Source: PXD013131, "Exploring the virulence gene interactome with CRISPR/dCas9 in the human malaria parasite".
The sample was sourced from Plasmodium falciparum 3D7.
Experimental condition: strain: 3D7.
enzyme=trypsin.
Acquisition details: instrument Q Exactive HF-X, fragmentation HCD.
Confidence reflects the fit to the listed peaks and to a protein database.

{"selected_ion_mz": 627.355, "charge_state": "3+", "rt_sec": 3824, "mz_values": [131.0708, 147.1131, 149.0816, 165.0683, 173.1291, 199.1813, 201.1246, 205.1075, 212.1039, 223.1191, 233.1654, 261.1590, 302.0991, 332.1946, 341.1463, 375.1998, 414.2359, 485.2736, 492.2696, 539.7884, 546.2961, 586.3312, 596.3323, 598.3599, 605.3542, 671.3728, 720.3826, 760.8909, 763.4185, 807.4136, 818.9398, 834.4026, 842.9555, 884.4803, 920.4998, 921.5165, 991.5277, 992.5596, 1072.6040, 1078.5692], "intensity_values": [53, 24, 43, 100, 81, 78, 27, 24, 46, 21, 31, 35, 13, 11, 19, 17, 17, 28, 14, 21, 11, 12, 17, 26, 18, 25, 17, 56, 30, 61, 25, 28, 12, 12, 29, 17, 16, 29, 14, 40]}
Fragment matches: 147.11: y1 +K, 261.16: y2 +N, 375.20: y3 +N, 1072.60: y9, 763.42: y13^2, 414.24: y7-17^2, 818.94: y14-17^2, 199.18: a2, 341.15: int PNE
Leading candidate: LIQPNEILDKDLINNK [0.90]
Modified residues: none
Monoisotopic mass: 1879.0415 Da
Bonds covered: 5 of 15
Precursor neutral mass: 1879.043 Da
Residues whose order the peaks leave open: L1-Q3, P4-I7, L8-I13